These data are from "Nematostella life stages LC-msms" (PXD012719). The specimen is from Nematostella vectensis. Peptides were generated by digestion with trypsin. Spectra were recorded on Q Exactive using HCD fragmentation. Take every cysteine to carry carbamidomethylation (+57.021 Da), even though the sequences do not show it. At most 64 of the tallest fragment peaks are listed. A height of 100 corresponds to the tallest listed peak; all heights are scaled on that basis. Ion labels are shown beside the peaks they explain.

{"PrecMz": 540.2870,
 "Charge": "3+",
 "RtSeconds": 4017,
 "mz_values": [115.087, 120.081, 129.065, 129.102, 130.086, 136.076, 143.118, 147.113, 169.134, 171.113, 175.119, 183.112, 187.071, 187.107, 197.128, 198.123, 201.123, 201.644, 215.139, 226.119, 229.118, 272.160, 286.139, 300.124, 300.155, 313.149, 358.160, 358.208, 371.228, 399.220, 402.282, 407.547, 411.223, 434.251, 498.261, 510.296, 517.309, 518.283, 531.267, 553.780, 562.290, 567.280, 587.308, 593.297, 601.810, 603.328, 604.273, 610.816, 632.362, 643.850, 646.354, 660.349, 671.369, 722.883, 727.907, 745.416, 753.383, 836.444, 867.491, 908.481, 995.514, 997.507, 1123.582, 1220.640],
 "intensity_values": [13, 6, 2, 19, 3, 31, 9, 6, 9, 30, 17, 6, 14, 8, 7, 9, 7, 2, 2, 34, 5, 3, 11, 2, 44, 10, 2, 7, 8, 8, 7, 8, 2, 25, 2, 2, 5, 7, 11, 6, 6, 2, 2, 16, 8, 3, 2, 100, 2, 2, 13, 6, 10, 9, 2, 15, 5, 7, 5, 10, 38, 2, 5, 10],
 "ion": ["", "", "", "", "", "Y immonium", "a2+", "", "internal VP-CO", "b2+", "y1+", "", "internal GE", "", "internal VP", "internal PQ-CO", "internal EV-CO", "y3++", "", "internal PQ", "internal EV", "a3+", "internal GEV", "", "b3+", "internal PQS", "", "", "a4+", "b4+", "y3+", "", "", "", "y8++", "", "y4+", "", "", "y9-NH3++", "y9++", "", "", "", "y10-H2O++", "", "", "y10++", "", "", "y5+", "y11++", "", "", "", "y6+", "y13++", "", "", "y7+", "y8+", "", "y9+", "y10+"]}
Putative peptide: LGEVPQSYVEDVKR [0.99]
Modifications: none
Chemical formula: C71H115N19O24
Calculated mass: 1617.8362 Da
Error: +1.8 ppm
Intensity explained: 72%
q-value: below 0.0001
Organism: Nematostella vectensis